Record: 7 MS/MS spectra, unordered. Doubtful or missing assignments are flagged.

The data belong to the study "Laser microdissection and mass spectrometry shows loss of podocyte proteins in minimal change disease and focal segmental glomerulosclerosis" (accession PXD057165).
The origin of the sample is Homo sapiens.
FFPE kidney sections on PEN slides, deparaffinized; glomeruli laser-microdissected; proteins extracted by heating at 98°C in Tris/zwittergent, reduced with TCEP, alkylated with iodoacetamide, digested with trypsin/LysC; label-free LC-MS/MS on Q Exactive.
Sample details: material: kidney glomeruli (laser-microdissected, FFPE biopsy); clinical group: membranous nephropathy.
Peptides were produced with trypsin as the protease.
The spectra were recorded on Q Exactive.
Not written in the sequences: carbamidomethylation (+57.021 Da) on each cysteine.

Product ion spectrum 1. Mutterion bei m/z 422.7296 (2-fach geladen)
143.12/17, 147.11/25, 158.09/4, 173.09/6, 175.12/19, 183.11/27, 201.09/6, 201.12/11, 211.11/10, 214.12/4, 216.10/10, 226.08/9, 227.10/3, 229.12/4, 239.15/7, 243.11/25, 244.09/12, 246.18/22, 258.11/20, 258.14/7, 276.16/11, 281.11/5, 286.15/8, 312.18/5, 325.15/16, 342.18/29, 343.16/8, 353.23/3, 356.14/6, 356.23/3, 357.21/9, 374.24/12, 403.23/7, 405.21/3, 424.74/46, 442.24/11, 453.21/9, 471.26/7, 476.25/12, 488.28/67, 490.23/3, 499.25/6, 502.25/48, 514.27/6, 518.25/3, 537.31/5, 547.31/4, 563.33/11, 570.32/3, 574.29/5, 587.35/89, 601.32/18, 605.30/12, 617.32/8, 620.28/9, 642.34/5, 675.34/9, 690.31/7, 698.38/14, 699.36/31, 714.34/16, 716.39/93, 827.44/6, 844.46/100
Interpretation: GAEVNQVK - 0.98
Interpreted peaks:
| m/z | ion |
|---|---|
| 147.11 | y1 |
| 246.18 | y2 |
| 374.24 | y3 |
| 488.28 | y4 |
| 587.35 | y5 |
| 716.39 | y6 |
| 258.11 | b3 |
| 356.23 | y3-H2O |
| 357.21 | y3-NH3 |
| 471.26 | y4-NH3 |
| 570.32 | y5-NH3 |
| 698.38 | y6-H2O |
| 699.36 | y6-NH3 |
| 453.21 | b5-H2O |
| 325.15 | int EVN-H2O |
| 342.18 | int VNQ |
| 343.16 | int EVN |

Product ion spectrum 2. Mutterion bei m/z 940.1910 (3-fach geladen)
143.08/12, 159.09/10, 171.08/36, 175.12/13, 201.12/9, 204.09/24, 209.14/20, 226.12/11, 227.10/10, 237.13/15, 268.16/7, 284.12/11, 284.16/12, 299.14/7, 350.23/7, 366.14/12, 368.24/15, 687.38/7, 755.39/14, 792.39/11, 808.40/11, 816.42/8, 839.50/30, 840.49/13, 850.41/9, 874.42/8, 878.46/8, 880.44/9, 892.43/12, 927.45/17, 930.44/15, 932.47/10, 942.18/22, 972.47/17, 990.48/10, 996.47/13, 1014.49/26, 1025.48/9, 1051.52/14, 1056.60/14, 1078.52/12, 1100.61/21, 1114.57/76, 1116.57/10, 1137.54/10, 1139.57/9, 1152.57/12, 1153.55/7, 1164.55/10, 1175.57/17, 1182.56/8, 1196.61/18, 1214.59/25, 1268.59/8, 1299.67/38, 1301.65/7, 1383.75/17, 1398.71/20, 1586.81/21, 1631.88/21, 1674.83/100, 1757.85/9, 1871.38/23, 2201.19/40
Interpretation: unassigned

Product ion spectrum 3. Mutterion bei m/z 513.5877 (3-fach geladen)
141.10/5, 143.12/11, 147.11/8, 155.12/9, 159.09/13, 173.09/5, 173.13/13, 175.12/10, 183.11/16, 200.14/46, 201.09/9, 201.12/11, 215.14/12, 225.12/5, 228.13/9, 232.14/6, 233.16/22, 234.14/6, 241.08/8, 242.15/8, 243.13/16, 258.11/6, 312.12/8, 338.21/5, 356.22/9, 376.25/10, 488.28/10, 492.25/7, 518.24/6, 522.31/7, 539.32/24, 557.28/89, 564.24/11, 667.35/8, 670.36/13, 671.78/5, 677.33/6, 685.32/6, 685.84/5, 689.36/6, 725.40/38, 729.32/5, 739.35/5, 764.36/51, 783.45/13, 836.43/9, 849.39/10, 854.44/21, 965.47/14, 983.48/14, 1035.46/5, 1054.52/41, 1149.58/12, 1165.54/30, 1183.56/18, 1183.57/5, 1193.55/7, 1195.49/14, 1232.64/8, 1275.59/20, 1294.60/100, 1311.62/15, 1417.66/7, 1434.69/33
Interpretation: unidentified

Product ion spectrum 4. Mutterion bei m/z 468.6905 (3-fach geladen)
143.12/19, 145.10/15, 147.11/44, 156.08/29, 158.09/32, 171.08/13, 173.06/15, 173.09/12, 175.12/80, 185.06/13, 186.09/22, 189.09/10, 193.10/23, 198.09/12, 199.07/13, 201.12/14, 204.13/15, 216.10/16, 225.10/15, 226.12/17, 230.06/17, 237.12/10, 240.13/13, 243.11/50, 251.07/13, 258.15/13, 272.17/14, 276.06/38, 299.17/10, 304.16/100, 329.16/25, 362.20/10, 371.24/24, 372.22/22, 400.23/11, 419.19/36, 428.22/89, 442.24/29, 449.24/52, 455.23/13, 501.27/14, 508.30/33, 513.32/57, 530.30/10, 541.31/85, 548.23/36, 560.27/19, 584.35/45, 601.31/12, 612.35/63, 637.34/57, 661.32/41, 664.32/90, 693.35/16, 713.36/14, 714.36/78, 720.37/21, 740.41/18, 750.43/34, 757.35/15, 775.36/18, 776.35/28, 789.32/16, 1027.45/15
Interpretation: unknown

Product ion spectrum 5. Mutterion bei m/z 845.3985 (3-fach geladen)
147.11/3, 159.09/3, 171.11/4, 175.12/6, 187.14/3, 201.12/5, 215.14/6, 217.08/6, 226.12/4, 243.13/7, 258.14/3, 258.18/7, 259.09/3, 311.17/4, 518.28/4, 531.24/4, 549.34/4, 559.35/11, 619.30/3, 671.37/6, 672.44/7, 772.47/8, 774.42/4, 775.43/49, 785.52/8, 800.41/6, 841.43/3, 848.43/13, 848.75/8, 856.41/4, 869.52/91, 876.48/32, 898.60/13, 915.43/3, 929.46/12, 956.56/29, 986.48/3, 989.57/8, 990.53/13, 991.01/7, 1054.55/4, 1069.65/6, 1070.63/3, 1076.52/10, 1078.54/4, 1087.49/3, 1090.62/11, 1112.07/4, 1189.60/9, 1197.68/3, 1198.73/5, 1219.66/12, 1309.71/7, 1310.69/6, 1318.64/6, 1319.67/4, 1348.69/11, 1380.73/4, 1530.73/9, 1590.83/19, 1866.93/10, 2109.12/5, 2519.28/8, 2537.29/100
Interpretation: unknown

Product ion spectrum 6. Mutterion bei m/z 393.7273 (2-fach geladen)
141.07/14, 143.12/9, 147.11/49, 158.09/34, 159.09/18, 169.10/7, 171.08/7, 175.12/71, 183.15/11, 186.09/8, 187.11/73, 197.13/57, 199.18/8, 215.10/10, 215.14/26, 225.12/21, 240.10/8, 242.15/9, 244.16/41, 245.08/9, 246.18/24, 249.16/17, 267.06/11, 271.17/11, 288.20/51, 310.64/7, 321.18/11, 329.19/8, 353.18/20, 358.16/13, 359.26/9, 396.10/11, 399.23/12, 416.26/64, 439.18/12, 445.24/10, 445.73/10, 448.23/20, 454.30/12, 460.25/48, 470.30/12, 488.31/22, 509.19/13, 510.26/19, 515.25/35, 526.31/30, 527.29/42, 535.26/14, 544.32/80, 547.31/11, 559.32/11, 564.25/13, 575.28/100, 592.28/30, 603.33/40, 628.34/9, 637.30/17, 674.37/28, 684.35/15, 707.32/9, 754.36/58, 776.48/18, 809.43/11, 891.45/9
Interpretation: EIGAQLR - 0.75; anything else - 0.25
Interpreted peaks:
| m/z | ion |
|---|---|
| 175.12 | y1 |
| 288.20 | y2 |
| 416.26 | y3 |
| 544.32 | y5 |
| 158.09 | y1-NH3 |
| 271.17 | y2-NH3 |
| 399.23 | y3-NH3 |
| 527.29 | y5-NH3 |
| 225.12 | b2-H2O |
| 353.18 | b4-H2O |
| 215.14 | a2 |
| 242.15 | int IGA |

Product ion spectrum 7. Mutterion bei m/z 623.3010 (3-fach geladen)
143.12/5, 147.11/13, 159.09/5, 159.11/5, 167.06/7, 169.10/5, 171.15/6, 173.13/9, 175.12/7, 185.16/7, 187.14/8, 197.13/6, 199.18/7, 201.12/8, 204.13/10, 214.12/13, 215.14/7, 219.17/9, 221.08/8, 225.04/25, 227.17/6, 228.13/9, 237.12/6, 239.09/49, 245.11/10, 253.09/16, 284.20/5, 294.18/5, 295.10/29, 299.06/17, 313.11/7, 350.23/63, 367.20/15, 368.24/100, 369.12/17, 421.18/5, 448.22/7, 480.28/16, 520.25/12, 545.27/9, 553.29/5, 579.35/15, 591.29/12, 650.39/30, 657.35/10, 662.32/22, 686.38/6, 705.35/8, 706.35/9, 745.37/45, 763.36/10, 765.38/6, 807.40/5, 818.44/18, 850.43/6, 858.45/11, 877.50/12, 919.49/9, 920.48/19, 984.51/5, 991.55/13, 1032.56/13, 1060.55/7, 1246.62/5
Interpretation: none found